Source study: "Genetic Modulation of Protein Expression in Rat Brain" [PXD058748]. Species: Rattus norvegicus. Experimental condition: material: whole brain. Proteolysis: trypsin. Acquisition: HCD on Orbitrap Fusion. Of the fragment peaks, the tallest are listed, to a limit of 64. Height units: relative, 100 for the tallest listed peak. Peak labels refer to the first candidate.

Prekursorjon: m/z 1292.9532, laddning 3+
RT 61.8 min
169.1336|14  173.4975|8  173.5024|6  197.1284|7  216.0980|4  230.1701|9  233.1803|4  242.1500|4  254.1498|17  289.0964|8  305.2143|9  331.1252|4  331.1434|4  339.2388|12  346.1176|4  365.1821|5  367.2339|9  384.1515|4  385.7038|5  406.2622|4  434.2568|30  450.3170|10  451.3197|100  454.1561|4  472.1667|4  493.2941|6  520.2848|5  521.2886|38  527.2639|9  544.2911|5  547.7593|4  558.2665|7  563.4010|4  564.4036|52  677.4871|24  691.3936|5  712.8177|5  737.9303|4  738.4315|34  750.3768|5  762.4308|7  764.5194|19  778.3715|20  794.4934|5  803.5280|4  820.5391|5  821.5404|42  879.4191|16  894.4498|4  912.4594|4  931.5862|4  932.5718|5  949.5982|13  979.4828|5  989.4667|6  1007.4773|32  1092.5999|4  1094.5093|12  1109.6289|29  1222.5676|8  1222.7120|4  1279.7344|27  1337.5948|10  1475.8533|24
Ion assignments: 451.3197 = y1 +K[+304.2071], 564.4036 = y2 +I, 677.4871 = y3 +L, 764.5194 = y4 +S, 821.5404 = y5 +G, 949.5982 = y6 +Q, 1109.6289 = y7 +C[+57.0215], 1222.7120 = y8 +L, 1279.7344 = y9 +G, 1475.8533 = y11 +PV, 738.4315 = y11^2, 434.2568 = b1 +[+304.2071]-E, 521.2886 = b2 +S, 778.3715 = b4 +PC[+57.0215], 879.4191 = b5 +T, 1007.4773 = b6 +Q, 1094.5093 = b7 +S, 1222.5676 = b8 +Q, 1337.5948 = b9 +D, 803.5280 = y5-18, 931.5862 = y6-18, 932.5718 = y6-17, 1092.5999 = y7-17, 989.4667 = b6-18, 406.2622 = a1, 493.2941 = a2, 750.3768 = a4, 979.4828 = a6, 169.1336 = int PV-28, 197.1284 = int PV, 216.0980 = int QS, 242.1500 = int LQ, 254.1498 = int PVG, 289.0964 = int C[+57.0215]Q, 331.1252 = int SQD, 331.1434 = int GLC[+57.0215], 346.1176 = int C[+57.0215]QG, 367.2339 = int PVGL, 527.2639 = int PVGLC[+57.0215], 305.2143 = intact tag
Proposed peptide: [+304.2071]-ESPC[+57.0215]TQSQDSC[+57.0215]SLQASDSEPVGLC[+57.0215]QGSLIK[+304.2071] - 99%
Modifications: a TMTpro tag on the N-terminus, carbamidomethylation on C4, carbamidomethylation on C11, carbamidomethylation on C24 and a TMTpro tag on K30 | Error: -2.4 ppm | Intensity explained: 83% | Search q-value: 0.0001 | Taxon: Rattus norvegicus | Stretches of unproven order: P3-C4, S10-E19, P20-V21